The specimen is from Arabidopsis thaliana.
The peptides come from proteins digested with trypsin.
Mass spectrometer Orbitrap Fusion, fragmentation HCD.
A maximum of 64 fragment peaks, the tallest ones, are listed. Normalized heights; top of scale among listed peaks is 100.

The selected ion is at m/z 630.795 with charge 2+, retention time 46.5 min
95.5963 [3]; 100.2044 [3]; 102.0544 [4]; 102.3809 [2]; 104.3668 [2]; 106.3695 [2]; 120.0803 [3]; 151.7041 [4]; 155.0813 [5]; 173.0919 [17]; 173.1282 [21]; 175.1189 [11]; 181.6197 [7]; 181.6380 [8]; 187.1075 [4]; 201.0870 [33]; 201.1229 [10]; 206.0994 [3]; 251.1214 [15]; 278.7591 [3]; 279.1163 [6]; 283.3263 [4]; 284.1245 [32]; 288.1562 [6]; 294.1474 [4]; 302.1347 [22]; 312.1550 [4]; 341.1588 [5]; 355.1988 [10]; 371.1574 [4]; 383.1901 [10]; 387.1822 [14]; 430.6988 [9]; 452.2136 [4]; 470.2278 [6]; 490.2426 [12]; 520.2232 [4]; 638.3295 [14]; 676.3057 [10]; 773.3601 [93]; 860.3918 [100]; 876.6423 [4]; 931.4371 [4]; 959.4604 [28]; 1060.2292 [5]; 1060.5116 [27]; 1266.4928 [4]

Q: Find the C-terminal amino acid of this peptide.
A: It is arginine (R).

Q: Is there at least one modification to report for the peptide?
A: None.

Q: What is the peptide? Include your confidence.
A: AETVSPGEWER (secure, 99%)

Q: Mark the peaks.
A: 102.0544 Imm-E, 155.0813 int(PG), 173.0919 a2, 173.1282 int(TV-CO), 175.1189 y1, 187.1075 int(VS), 201.0870 b2, 201.1229 int(TV), 284.1245 b3-H2O, 288.1562 int(TVS), 302.1347 b3, 371.1574 int(SPGE), 383.1901 b4-H2O, 387.1822 y6(2+), 430.6988 y7(2+), 470.2278 b5-H2O, 490.2426 y3, 676.3057 y5, 773.3601 y6, 860.3918 y7, 959.4604 y8, 1060.5116 y9

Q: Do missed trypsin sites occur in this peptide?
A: Zero.

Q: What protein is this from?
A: Protein LOW PSII ACCUMULATION 1, chloroplastic (LPA1, Q9SRY4), residues 387 to 397; number of other genes with the same peptide: 2.

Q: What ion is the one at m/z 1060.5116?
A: m/z 1060.5116 is labelled y9, which refers to the last 9 residues (TVSPGEWER), charge 1+.